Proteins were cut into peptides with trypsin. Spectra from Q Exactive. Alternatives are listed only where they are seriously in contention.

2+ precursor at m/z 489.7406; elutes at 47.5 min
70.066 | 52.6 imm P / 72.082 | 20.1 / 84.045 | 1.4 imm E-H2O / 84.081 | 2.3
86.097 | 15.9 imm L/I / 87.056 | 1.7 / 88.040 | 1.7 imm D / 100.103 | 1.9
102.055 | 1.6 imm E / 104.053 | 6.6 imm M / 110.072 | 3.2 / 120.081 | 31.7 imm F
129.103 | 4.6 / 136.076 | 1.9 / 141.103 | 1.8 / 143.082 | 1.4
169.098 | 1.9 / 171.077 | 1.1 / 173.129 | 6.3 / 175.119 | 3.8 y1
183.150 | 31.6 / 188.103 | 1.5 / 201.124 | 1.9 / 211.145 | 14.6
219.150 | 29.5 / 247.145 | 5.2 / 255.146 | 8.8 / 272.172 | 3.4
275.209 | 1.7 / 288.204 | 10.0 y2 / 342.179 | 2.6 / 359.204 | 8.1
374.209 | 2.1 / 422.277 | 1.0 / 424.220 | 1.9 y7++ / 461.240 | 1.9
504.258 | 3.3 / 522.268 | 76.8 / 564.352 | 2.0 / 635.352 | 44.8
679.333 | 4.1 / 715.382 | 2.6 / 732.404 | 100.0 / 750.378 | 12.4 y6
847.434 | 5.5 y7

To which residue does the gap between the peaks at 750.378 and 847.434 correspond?
The observed gap, 97.056, agrees with the residue mass of proline (P), 97.053.

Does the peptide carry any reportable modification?
No, there is none to report.

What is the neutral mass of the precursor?
(m/z − 1.00728) × 2 = 977.467 Da.

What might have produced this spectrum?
{"MPAFEDLR": "99%"}
Apparently also in the isolation window: VFPLYSPR (2+, m/z 489.78): 247.145 b2, 272.172 y2, 359.204 y3, 522.268 y4, 635.352 y5, 732.404 y6